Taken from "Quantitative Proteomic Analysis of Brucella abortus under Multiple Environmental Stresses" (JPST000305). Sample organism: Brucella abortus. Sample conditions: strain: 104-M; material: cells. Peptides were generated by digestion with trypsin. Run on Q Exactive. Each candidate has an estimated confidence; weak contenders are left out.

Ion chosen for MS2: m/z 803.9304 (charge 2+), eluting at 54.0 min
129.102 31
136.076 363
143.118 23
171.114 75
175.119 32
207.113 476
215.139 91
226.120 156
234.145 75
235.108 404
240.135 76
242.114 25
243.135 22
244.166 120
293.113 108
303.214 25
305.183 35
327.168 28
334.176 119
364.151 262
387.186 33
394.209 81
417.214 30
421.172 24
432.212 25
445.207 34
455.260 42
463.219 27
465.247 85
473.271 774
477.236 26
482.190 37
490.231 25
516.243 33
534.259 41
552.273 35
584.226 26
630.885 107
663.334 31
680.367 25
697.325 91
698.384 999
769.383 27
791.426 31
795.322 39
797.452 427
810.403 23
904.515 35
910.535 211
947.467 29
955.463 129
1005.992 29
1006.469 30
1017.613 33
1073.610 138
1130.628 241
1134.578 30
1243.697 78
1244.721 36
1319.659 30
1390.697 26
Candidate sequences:
1. AYELGYIVPQPAASK 0.99
Formula: C75H115N17O22
Calculated mass: 1605.8403 Da
Share of listed intensity explained: 84%
Cleavages seen: 10 of 14
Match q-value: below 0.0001
Protein match: GltD, glutamate synthase, small subunit (gltD, Q57A28)
Location: 129-143
Species: Brucella abortus
Observed mass: 1605.846 Da
Peak labels:
m/z 234.145: y2 +SK
m/z 305.183: y3 +A
m/z 473.271: y5 +PA
m/z 698.384: y7 +PQ
m/z 797.452: y8 +V
m/z 910.535: y9 +I
m/z 1073.610: y10 +Y
m/z 1130.628: y11 +G
m/z 1243.697: y12 +L
m/z 235.108: b2 +AY
m/z 364.151: b3 +E
m/z 477.236: b4 +L
m/z 534.259: b5 +G
m/z 697.325: b6 +Y
m/z 810.403: b7 +I
m/z 1134.578: b10 +VPQ
m/z 129.102: y1-H2O
m/z 455.260: y5-H2O
m/z 680.367: y7-H2O
m/z 516.243: b5-H2O
m/z 207.113: a2
m/z 143.118: int. LG-CO
m/z 171.114: int. LG
m/z 215.139: int. EL-CO
m/z 226.120: int. PQ
m/z 240.135: int. PAA
m/z 243.135: int. EL
m/z 293.113: int. YE
m/z 327.168: int. PAAS
m/z 334.176: int. LGY
m/z 394.209: int. PQPA
m/z 463.219: int. YELG
m/z 465.247: int. PQPAA
m/z 136.076: immonium Y